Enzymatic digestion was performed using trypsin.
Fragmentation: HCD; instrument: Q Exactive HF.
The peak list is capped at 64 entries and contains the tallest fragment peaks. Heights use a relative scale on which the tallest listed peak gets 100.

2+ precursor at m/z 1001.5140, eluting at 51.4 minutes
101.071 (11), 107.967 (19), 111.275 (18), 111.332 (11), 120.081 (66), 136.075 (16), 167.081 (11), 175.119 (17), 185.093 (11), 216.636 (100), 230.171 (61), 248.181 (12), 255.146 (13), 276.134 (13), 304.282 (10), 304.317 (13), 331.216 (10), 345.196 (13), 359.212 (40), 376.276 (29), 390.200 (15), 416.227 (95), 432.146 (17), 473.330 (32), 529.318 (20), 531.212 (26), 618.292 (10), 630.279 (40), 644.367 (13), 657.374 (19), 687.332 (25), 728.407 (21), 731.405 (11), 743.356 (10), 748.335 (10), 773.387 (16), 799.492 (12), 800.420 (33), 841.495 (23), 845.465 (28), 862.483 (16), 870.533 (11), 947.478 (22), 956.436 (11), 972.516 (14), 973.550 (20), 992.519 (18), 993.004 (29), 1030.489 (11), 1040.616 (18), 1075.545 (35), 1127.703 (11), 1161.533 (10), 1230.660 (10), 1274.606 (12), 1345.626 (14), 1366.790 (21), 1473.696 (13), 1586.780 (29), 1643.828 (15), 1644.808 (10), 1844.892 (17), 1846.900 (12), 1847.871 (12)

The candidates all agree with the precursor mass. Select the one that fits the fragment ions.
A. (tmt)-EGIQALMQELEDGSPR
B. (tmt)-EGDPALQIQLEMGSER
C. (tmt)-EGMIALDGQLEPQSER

Option: A; peptide: (tmt)-EGIQALMQELEDGSPR.

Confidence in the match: confident, 99%
Assignments:
101.07,imm Q
175.12,y1
230.17,intact tag
255.15,y2-NH3
331.22,a1
359.21,b1
416.23,b2
529.32,b3
657.37,b4
728.41,b5
773.39,y7
841.50,b6
992.52,precursor-H2O²⁺
993.00,precursor-NH3²⁺
1030.49,y9
1161.53,y10
1274.61,y11
1345.63,y12
1473.70,y13
1586.78,b12
1643.83,b13